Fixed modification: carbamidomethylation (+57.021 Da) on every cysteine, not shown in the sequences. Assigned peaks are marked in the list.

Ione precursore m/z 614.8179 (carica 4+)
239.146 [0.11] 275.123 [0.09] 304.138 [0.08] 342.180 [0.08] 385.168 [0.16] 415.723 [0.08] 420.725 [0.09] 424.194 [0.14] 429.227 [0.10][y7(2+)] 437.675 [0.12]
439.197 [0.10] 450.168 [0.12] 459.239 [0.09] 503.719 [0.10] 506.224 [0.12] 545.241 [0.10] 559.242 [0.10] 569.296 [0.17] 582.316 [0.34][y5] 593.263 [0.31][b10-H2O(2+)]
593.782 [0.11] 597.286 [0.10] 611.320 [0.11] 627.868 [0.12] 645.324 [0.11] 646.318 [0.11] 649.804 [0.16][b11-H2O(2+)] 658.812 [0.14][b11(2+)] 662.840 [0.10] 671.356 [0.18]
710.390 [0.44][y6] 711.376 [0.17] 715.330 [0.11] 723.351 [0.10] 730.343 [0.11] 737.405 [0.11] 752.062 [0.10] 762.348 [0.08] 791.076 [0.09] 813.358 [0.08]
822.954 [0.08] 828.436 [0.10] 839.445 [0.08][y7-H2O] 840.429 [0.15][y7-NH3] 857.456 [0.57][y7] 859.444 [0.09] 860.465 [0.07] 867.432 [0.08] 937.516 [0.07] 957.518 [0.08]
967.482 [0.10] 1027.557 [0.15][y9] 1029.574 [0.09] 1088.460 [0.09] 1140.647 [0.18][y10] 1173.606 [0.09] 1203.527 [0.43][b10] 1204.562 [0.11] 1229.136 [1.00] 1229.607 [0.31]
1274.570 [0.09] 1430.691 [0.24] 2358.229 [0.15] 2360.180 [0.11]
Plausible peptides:
1. PTETERCIESLIAVFQKYSGK - 90%
Modified residues: only the fixed ones
Chemical formula: C108H174N28O35S
Intensity explained: 31%
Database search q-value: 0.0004
Stretches of unproven order: P1-S10, A13-V14, K17-K21

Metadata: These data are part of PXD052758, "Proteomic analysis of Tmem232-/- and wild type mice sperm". Origin (species): Mus musculus. Recorded for this sample: material: sperm from caudal epididymis; time: 8 weeks old; multiplexed genotypes: Tmem232 knockout and wild type. Digestion of the proteins employed trypsin. Instrument of acquisition: timsTOF Pro. Fragments with a clear isotope pattern were recalculated as singly charged ions.